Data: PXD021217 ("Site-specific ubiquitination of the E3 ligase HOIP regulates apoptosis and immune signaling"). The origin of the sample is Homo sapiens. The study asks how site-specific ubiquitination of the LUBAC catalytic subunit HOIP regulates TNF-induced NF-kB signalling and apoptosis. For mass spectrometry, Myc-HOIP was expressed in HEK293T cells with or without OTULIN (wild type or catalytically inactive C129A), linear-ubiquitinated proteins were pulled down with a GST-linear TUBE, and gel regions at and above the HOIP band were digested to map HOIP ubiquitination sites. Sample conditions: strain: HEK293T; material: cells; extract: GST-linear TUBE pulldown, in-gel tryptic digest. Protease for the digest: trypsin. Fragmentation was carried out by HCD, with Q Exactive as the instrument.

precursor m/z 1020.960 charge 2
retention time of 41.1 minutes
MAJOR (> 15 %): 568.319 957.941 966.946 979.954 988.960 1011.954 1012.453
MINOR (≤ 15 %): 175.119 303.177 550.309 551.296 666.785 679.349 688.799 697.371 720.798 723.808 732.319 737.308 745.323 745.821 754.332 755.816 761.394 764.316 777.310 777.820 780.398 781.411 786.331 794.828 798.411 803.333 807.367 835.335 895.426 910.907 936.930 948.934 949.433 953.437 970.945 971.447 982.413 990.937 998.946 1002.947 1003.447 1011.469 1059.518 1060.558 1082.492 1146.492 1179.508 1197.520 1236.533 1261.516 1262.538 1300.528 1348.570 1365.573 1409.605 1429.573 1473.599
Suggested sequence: LLQDNNVM[Oxidation]FNTEPPAGAR plus a calcium ion in place of two protons (+37.947 Da), site not determined (confidence 0.40)
Precursor neutral mass: 2039.905 Da
Fragment matches:
ion	m/z
y1	175.119
y3	303.177
y6-NH3	551.296
y6	568.319
y7-H2O	679.349
y8-H2O	780.398
y8	798.411
y15-NH3++	835.335
y9-NH3	895.426
precursor-CH4SO++	988.960
precursor-H2O++	1011.954
precursor-NH3++	1012.453
y10	1059.518
b10-CH4SO	1179.508
b12-CH4SO	1409.605
b12	1473.599